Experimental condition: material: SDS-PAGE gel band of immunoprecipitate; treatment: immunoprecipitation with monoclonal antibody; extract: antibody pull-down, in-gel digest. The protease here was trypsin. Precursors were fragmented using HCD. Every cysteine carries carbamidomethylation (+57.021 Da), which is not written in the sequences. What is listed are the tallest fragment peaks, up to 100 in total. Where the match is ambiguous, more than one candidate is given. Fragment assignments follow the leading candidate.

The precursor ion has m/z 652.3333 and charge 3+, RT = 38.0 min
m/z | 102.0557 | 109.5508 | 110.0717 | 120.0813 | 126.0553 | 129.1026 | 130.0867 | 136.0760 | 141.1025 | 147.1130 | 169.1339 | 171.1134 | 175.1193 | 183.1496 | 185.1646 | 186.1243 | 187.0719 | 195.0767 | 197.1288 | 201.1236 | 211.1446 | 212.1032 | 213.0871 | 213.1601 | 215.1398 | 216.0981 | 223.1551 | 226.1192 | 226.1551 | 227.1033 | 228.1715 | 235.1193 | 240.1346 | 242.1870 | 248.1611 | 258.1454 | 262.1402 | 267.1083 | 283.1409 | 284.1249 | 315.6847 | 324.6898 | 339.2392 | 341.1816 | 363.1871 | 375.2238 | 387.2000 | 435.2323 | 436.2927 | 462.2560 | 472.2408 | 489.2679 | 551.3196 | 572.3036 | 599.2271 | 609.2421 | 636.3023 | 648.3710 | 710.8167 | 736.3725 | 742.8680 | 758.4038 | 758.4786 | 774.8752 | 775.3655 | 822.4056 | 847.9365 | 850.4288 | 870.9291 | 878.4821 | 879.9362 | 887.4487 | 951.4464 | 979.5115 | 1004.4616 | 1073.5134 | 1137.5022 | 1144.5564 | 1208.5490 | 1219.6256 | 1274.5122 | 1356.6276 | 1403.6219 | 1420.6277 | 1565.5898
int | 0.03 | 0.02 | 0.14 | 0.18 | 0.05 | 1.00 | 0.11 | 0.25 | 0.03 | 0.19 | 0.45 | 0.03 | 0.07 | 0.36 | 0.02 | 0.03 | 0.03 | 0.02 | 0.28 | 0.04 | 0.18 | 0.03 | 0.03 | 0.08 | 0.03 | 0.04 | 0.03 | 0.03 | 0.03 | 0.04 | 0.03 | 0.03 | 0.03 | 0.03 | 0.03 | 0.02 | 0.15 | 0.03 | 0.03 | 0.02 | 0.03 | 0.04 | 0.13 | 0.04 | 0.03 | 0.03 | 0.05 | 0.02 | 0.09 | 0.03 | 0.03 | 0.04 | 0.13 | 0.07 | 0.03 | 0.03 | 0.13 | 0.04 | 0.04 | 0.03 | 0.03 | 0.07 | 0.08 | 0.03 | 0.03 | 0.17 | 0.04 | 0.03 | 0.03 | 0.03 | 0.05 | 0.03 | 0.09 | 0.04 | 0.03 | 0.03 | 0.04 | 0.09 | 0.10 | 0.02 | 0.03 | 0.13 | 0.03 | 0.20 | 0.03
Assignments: 147.11 [y1] | 262.14 [y2] | 375.22 [y3] | 489.27 [y4] | 636.30 [y5] | 822.41 [y7] | 951.45 [y8] | 1137.50 [y10] | 1208.55 [y11] | 1420.63 [y13] | 710.82 [y13++] | 879.94 [y16++] | 197.13 [b2] | 129.10 [y1-H2O] | 130.09 [y1-NH3] | 472.24 [y4-NH3] | 572.30 [y5-CH4SO] | 758.40 [y7-CH4SO] | 887.45 [y8-CH4SO] | 1073.51 [y10-CH4SO] | 1144.56 [y11-CH4SO] | 1356.63 [y13-CH4SO] | 847.94 [y16-CH4SO++] | 870.93 [y16-H2O++] | 169.13 [a2] | 284.12 [int(PN[Deamidated]A)] | 339.24 [int(PIK)] | 341.18 [int(KPN[Deamidated])] | 436.29 [int(PPIK)] | 551.32 [int(PIKPN[Deamidated])] | 599.23 [int(PN[Deamidated]AGEE)] | 648.37 [int(PPIKPN[Deamidated])] | 102.06 [immonium E]
Likeliest peptide: VPPIKPN[Deamidated]AGEESVM[Oxidation]NLDK
Confidence in the match: 95%
Bond coverage: 11 of 17
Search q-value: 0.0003
Source protein: Succinate dehydrogenase [ubiquinone] flavoprotein subunit, mitochondrial (SDHA, P31040)